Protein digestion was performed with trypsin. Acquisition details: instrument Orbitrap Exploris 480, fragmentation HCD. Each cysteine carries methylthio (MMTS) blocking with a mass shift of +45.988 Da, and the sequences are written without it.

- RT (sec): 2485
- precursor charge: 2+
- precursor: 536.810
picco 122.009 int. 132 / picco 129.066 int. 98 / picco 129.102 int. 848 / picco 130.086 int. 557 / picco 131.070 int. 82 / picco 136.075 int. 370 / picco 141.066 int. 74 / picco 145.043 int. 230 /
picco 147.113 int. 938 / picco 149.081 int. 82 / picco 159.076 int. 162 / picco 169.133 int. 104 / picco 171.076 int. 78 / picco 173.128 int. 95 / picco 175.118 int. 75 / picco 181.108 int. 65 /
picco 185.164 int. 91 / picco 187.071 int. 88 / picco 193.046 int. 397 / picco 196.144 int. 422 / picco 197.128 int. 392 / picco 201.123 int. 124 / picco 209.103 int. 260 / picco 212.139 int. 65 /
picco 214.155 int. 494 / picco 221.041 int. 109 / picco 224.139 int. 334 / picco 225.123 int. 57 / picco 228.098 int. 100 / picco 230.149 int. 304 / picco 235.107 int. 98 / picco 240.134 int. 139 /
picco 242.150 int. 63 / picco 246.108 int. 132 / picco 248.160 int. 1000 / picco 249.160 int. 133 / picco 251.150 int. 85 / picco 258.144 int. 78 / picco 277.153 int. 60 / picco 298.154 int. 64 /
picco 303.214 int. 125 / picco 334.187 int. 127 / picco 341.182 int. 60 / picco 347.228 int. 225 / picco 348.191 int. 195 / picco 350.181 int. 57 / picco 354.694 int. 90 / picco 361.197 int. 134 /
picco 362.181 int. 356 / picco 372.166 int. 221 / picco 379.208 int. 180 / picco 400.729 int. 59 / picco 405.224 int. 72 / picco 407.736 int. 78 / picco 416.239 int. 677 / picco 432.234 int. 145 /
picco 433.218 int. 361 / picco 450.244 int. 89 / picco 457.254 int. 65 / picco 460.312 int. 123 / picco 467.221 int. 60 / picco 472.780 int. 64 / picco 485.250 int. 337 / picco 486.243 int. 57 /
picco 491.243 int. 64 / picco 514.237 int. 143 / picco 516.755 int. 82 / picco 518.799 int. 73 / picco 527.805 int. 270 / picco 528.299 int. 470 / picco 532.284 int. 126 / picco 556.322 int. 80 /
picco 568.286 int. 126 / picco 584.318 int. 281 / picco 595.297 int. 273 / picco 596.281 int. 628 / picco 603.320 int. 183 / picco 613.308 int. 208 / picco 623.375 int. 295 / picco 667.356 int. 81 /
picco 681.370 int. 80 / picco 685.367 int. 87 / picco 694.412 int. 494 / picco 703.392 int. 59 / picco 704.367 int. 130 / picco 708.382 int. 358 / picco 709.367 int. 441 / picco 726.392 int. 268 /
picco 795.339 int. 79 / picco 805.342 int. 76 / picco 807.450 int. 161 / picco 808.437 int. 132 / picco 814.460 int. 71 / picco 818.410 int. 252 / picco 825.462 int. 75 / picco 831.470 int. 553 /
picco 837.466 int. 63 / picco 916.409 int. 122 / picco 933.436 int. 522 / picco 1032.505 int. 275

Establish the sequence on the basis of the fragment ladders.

Precursor: m/z 536.810; charge: 2+; neutral mass: 1071.605 Da.

y ladder (C-terminus first), start = water + proton (19.018):
y1 147.113: +128.095 = K
y2 248.160: +101.047 = T
y3 347.228: +99.068 = V
y4 460.312: +113.084 = L/I
y5 623.375: +163.063 = Y
y6 694.412: +71.037 = A
y7 831.470: +137.058 = H
Gap between the last y ion and the whole peptide (MH+): 241.14 = a gap (could be L/I + Q, in either order)

We read the b series from the N-terminus, starting from a proton (1.007):
b2 242.150: +241.143 = a gap (could be L/I + Q, in either order)
b3 379.208: +137.058 = H
b4 450.244: +71.036 = A
b5 613.308: +163.064 = Y
b6 726.392: +113.084 = L/I
b7 825.462: +99.070 = V
Between the last b ion and the whole peptide (MH+ - H2O): 229.14 = a gap (could be K + T, in either order)

The steps fix {241.143}HAYLVTK, where a mass stands for residues that they leave open. L stands for leucine or isoleucine, which have the same mass.

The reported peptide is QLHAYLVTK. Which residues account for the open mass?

241.143: QL, 241.143 by calculation
The peptide's calculated mass is 1071.608 Da.

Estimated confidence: 99%
Interpreted peaks:
129.102 → y1-18
130.086 → y1-17
136.075 → Imm-Y
147.113 → y1
173.128 → internal-VT-28
181.108 → internal-HA-28
201.123 → internal-VT
209.103 → internal-HA
214.155 → a2
224.139 → b2-18
225.123 → b2-17
230.149 → y2-18
235.107 → internal-AY
242.150 → b2
248.160 → y2
249.160 → internal-YL-28
251.150 → internal-LH
277.153 → internal-YL
298.154 → b5-18(2+)
347.228 → y3
348.191 → internal-AYL
354.694 → b6-18(2+)
361.197 → b3-18
362.181 → b3-17
372.166 → internal-HAY
379.208 → b3
416.239 → y7(2+)
432.234 → b4-18
433.218 → b4-17
450.244 → b4
460.312 → y4
472.780 → y8(2+)
485.250 → internal-LHAY
527.805 → prec-18(2+)
528.299 → prec-17(2+)
595.297 → b5-18
596.281 → b5-17
613.308 → b5
623.375 → y5
694.412 → y6
708.382 → b6-18
709.367 → b6-17
726.392 → b6
807.450 → b7-18
808.437 → b7-17
825.462 → b7
831.470 → y7